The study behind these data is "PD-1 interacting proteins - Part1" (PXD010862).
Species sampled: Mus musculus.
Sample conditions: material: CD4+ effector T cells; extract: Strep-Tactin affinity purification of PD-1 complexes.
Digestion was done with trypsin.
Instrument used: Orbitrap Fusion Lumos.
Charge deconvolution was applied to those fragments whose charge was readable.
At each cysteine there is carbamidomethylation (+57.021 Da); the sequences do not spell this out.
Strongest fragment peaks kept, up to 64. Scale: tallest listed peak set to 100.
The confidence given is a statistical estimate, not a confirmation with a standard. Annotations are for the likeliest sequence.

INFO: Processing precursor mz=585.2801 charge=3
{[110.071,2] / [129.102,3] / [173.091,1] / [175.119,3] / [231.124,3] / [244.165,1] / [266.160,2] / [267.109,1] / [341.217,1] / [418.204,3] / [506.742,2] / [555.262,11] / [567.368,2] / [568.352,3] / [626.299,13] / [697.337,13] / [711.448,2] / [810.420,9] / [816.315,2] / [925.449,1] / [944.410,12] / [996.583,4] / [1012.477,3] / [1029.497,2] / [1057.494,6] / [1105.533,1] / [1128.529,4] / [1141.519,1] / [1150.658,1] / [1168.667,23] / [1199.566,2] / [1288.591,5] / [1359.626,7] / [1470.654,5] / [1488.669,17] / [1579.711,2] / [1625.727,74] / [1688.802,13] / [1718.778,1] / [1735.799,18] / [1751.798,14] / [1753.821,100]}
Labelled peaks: 110.071 -> immonium H | 175.119 -> y1 | 266.160 -> b2 | 267.109 -> internal HE | 418.204 -> y3 | 506.742 -> y9^2 | 555.262 -> y4 | 626.299 -> y5 | 697.337 -> y6 | 810.420 -> y7 | 925.449 -> y8 | 944.410 -> b8 | 1012.477 -> y9 | 1029.497 -> a9 | 1057.494 -> b9 | 1128.529 -> b10 | 1141.519 -> y10 | 1199.566 -> b11 | 1288.591 -> y11 | 1359.626 -> y12 | 1470.654 -> y13-H2O | 1488.669 -> y13 | 1579.711 -> b14 | 1625.727 -> y14 | 1753.821 -> p
Match: KHEAFESDLAAHQDR 99%
Chemical formula: C74H112N24O26; Theoretical neutral mass: 1752.8180 Da; Precursor mass error: +0.3 ppm; Explained intensity: 76%